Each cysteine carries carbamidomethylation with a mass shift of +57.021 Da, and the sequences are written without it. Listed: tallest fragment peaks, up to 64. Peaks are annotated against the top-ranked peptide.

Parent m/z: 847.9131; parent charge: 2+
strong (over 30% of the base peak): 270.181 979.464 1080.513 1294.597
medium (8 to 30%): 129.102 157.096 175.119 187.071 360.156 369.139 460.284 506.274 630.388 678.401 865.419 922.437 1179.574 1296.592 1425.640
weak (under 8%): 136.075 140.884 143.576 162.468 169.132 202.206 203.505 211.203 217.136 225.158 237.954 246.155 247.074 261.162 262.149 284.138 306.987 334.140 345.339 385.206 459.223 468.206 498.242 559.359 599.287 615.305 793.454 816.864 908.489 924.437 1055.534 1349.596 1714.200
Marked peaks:
1080.51 → y(10)
979.46 → y(9)
270.18 → b(3)
1294.60 → y(12)
360.16 → internal LMD
922.44 → y(8)
1425.64 → y(13)
865.42 → y(7)
506.27 → y(4)
1179.57 → y(11)
157.10 → b(2)
129.10 → a(2)
175.12 → y(1)
262.15 → y(2)
459.22 → internal VLMD
615.31 → b(6)
498.24 → b(5)-H2O
247.07 → internal MD
First choice: GVLMDVTGGPFDLMSR
Conf.: very strong, 99%
Modified residues: none | Chemical formula: C73H119N19O23S2 | Monoisotopic mass: 1693.8168 Da | Share of listed intensity explained: 70% | Cleavages seen: 11 of 15 | From protein: Inositol monophosphatase 1 (IMPA1, P29218) | Taxon: Homo sapiens | Order not shown by the fragments: G1-V2, P10-D12, L13-M14

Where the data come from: This one is from Homo sapiens. Fragmentation was done with HCD.